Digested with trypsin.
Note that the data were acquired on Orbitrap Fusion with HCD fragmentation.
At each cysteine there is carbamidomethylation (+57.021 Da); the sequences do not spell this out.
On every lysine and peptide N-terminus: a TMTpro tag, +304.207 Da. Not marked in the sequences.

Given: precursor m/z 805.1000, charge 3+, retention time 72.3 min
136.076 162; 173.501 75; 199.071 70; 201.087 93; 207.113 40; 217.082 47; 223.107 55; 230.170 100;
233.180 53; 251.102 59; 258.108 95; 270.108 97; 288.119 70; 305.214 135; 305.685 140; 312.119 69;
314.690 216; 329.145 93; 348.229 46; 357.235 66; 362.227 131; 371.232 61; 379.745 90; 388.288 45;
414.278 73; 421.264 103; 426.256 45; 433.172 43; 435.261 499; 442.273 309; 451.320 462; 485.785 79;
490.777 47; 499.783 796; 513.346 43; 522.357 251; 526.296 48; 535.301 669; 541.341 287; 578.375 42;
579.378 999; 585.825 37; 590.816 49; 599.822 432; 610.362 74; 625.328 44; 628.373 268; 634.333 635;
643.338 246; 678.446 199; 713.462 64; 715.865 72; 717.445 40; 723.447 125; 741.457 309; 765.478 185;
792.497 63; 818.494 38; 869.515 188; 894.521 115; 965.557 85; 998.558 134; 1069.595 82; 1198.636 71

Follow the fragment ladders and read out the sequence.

The precursor, m/z 805.1000 with charge state 3+, has neutral mass 2412.278 Da.

From a start of water plus a proton (19.018), the y ions read from the C-terminal end:
y1 451.320: +432.302 = K(+304.21)
y2 522.357: +71.037 = A
y3 579.378: +57.021 = G
y4 678.446: +99.068 = V
y5 765.478: +87.032 = S
y6 894.521: +129.043 = E
y7 965.557: +71.036 = A
Last y ion to MH+: 1447.73 = an open gap

The b series goes from the N-terminus, and its starting value is a proton (1.007):
b1 442.273: +441.266 = H with the terminal +304.21
b2 541.341: +99.068 = V
b3 628.373: +87.032 = S
b4 741.457: +113.084 = L/I
b5 869.515: +128.058 = Q
b6 998.558: +129.043 = E
b7 1069.595: +71.037 = A
b8 1198.636: +129.041 = E

The complement of y 965.557 lies 250.10 from b 1198.636: maybe S + Y; order not shown

Putting the steps together: HVSLQEAE<250.10>AESVGAK. This is not a full sequence. Leu and Ile weigh the same, so both are written L.

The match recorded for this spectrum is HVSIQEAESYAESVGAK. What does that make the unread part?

SY weighs 250.095, for the gap of 250.10.
Total: 2412.278 Da calculated, 2412.278 Da from the precursor.

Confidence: 99%
Ions assigned:
mz,ion
136.076,imm(Y)
199.071,int ES-H2O
201.087,int EA
217.082,int ES
223.107,int SY-CO
251.102,int SY
258.108,int QE
270.108,int AES-H2O
288.119,int AES
305.214,whole tag
305.685,b3-H2O(2+)
314.690,b3(2+)
329.145,int QEA
362.227,b4-H2O(2+)
371.232,b4(2+)
414.278,a1
426.256,b5-H2O(2+)
435.261,b5(2+)
442.273,b1
451.320,y1
490.777,b6-H2O(2+)
499.783,b6(2+)
513.346,a2
522.357,y2
526.296,b7-H2O(2+)
535.301,b7(2+)
541.341,b2
579.378,y3
590.816,b8-H2O(2+)
599.822,b8(2+)
610.362,b3-H2O
628.373,b3
634.333,b9-H2O(2+)
643.338,b9(2+)
678.446,y4
713.462,a4
715.865,b10-H2O(2+)
723.447,b4-H2O
741.457,b4
765.478,y5
869.515,b5
894.521,y6
965.557,y7
998.558,b6
1069.595,b7
1198.636,b8